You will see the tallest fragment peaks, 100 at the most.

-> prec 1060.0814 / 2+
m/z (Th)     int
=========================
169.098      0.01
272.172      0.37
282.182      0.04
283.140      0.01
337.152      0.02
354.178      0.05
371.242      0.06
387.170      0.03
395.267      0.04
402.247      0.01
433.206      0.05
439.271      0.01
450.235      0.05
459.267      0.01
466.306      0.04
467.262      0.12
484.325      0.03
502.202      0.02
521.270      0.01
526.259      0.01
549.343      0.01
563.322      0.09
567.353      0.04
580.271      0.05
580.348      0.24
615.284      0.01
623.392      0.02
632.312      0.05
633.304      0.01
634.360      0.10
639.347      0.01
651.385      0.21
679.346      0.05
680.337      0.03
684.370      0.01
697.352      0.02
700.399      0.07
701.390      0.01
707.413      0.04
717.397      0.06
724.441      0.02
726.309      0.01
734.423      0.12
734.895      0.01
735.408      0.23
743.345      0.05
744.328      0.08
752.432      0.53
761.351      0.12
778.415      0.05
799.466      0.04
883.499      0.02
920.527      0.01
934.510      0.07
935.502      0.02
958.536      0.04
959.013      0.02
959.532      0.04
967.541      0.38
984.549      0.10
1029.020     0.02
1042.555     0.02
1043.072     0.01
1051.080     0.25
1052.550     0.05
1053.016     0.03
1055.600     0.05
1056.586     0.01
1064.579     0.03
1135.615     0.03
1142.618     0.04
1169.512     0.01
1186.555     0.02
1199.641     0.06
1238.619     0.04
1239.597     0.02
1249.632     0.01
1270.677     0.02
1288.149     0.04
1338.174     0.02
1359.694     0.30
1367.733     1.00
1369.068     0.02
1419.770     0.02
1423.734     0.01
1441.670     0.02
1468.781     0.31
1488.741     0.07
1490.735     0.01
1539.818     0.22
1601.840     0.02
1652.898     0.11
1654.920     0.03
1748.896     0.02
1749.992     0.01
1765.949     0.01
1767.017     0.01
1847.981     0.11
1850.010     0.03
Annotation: y2 +PR (272.172), y3 +V (371.242), y4 +L (484.325), y6 +SE (700.399), y7 +V (799.466), y10 +GGA (984.549), y12 +SA (1142.618), y13 +G (1199.641), y14 +A (1270.677), y15 +P (1367.733), y15^2+ (684.370), y16 +T (1468.781), y16^2+ (734.895), y17 +A (1539.818), y18 +L (1652.898), y19^2+ +L (883.499), y21^2+ +PA (967.541), b3 +NAP (283.140), b4 +A (354.178), b5 +L (467.262), b6 +L (580.348), b7 +A (651.385), b8 +T (752.432), b10 +PA (920.527), b12 +GS (1064.579), b13 +A (1135.615), b17 (1419.770), b21 (1847.981), y21-18^2+ (958.536), b4-17 (337.152), b5-17 (450.235), b6-17 (563.322), b7-17 (634.360), b8-18 (734.423), b8-17 (735.408), b11-18 (959.532), a5 (439.271), a7 (623.392), a8 (724.441), prec-18^2+ (1051.080), int(AP) (169.098), int(PAL) (282.182), int(PALL) (395.267), int(PALLA) (466.306), int(PALLAT) (567.353)
Plausible peptides:
1. NAPALLATPAGSAGGAVSELVPR [near certain, 99%]
PTMs: none; Molecular formula: C92H155N27O30; Precursor error: +2.3 ppm; Backbone bonds with an ion: 17 of 22; Protein: Protocadherin alpha-12 (PCDHA12, Q9UN75); Location: 561-583; Stretches of unproven order: N1-A2, G14-A16, S18-E19, P22-R23

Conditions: The sample derives from Homo sapiens. Acquired with HCD fragmentation.